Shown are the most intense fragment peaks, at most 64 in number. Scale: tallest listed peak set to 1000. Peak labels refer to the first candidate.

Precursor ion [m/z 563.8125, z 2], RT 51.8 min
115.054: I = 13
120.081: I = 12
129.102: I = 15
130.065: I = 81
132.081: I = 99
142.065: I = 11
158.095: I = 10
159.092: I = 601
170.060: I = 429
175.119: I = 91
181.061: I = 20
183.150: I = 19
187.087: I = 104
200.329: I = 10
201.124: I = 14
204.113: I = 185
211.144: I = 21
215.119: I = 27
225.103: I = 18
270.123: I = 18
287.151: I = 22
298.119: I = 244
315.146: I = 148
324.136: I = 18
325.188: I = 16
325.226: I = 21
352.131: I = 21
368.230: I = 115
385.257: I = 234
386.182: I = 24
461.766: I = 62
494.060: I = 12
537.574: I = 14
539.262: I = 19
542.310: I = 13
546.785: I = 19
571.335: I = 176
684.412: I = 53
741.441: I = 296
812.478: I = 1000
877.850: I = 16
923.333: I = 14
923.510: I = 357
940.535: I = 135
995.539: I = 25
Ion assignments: y1-NH3 = 158.095; imm W = 159.092; y1 = 175.119; int PL-CO = 183.150; int PL = 211.144; a2 = 287.151; b2-NH3 = 298.119; b2 = 315.146; y3-NH3 = 368.230; y3 = 385.257; b3 = 386.182; b5-NH3 = 539.262; y4 = 571.335; y5 = 684.412; y6 = 741.441; y7 = 812.478; y8-NH3 = 923.510; y8 = 940.535
Matches:
* WQAGLWPLR (secure, 99%)
Calculated monoisotopic mass: 1125.6083 Da | Precursor error: +1.9 ppm | Precursor neutral mass: 1125.610 Da | Stretches of unproven order: P7-L8

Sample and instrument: The sample was sourced from Homo sapiens. Fragmentation | HCD.